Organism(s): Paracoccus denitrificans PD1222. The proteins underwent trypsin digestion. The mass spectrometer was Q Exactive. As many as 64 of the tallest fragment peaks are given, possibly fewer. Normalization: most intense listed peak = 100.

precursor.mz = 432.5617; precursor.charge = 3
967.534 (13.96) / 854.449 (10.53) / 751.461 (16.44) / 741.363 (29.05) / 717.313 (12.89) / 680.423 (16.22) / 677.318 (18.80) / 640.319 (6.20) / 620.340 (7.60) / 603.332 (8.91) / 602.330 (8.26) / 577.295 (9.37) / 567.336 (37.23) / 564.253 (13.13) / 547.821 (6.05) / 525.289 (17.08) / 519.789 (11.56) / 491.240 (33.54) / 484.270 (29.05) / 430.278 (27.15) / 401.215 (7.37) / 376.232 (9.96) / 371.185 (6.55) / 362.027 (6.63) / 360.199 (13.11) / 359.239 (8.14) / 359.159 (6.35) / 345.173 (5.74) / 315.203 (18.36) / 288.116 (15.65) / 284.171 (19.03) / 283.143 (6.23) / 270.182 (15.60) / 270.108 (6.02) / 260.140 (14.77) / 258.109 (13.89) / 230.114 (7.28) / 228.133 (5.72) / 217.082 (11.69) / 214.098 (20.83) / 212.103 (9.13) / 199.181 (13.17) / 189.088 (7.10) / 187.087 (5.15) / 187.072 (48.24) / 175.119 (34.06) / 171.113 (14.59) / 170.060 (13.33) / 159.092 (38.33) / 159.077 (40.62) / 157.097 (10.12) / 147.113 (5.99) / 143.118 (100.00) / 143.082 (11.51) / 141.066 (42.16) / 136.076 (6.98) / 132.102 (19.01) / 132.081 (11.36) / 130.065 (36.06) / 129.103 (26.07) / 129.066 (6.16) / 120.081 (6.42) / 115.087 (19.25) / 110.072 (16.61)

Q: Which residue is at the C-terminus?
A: Arginine, R.

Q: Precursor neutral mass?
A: 1294.663 Da, i.e. (m/z − 1.00728) × 3.

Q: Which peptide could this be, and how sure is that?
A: ADAASEALHAALR
Conf.: 99%
Not ruled out: -

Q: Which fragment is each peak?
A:
ion	m/z
b2	187.072
a2	159.077
y5	567.336
y1	175.119
y9 2+	484.270
y4	430.278
y5 2+	284.171
imm H	110.072
y7	751.461
y6	680.423
y9	967.534
b3	258.109
y10 2+	519.789
y7 2+	376.232
y3	359.239
a3	230.114
AASE internal	359.159
Probable co-eluting peptide: GIGVLITDHNVR (3+, m/z 431.91): b2 171.113, b3 228.133, y4 525.289, y5 640.319, y6 741.363, y7 854.449